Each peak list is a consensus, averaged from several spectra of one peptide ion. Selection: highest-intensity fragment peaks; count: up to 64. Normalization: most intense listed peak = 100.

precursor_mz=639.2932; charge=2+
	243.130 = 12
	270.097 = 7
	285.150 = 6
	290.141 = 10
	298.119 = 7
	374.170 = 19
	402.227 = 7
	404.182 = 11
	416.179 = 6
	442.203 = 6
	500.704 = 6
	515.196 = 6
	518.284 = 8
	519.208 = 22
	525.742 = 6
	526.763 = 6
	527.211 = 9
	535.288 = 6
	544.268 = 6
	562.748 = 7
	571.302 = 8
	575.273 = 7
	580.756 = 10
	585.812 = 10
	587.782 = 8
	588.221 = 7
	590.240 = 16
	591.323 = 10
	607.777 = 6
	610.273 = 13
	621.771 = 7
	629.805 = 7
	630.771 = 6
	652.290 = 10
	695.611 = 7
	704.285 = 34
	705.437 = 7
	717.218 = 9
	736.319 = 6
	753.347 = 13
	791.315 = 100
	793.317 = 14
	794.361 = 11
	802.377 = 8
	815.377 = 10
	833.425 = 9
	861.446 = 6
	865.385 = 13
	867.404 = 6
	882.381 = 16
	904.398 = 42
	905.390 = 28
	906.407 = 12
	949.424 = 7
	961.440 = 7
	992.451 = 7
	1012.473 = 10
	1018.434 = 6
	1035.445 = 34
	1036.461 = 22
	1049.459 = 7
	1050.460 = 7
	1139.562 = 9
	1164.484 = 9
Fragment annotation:
  290.141 y2
  404.182 y3
  519.208 y4
  590.240 y5
  704.285 y6
  791.315 y7
  904.398 y8
  1035.445 y9
  1164.484 y10
  243.130 b2
  374.170 b3
  630.771 precursor-NH3(2+)
  905.390 y8 13C
  906.407 y8 13C2
  1036.461 y9 13C
Peptide candidates:
  IEMISNADNDR: 99%
Modified residues: none; Monoisotopic mass: 1276.5718 Da; Cleavages seen: 9 of 10

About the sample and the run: This one is from Zea mays. Frag. method: CID.